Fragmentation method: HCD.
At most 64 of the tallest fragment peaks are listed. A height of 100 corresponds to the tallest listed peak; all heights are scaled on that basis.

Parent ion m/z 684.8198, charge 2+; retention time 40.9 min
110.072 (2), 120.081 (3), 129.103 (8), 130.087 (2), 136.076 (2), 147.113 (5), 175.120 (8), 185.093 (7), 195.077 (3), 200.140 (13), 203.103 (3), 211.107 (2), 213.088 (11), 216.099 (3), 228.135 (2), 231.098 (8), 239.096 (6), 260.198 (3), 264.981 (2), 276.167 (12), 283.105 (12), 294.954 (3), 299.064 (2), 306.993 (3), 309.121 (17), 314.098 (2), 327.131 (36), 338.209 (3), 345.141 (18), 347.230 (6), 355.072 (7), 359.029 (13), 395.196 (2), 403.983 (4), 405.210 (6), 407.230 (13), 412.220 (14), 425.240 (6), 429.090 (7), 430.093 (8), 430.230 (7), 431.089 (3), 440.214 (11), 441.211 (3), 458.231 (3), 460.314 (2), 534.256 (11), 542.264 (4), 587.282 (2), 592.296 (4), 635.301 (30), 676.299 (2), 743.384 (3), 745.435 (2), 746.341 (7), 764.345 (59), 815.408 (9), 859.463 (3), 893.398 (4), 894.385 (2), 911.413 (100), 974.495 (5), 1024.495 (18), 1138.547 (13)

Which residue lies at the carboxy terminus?
The residue is arginine (R).

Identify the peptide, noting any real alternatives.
{"ETNLFETEETR": "99%"}

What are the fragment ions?
911.413: y7; 764.345: y6; 327.131: b3-H2O; 635.301: y5; 345.141: b3; 1024.495: y8; 1138.547: y9; 200.140: NL-CO internal; 276.167: y2; 213.088: b2-H2O; 440.214: b4-H2O; 534.256: y4; 231.098: b2; 175.120: y1; 430.230: a4; 746.341: y6-H2O; 405.210: y3; 893.398: y7-H2O; 203.103: a2; 458.231: b4; 120.081: imm. F; 216.099: TN internal; 587.282: b5-H2O; 894.385: y7-NH3; 228.135: NL internal; 676.299: precursor-NH3 2+

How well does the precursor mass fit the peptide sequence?
By calculation the m/z is 684.8175, which means an error of +3.3 ppm.